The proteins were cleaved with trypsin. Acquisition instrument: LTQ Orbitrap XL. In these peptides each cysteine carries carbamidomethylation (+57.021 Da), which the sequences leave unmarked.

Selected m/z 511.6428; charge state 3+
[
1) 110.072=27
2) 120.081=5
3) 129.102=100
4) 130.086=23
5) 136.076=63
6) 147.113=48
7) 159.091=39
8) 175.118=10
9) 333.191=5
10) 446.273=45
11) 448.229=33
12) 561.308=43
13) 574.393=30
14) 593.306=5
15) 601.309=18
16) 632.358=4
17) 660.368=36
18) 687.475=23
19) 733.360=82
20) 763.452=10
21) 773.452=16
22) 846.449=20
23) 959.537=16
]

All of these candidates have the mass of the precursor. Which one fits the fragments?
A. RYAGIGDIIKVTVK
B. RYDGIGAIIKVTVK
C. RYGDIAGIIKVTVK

A. Matched b and y ions per candidate: 8 for A, 6 for B and 6 for C.

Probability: 90%
Fragment ions: y1 +K (147.113) | y5 (574.393) | y6 +I (687.475) | b4 (448.229) | b5 +I (561.308) | b7 +GD (733.360) | b8 +I (846.449) | b9 +I (959.537) | y1-H2O (129.102) | y1-NH3 (130.086) | b6-NH3 (601.309) | immonium Y (136.076)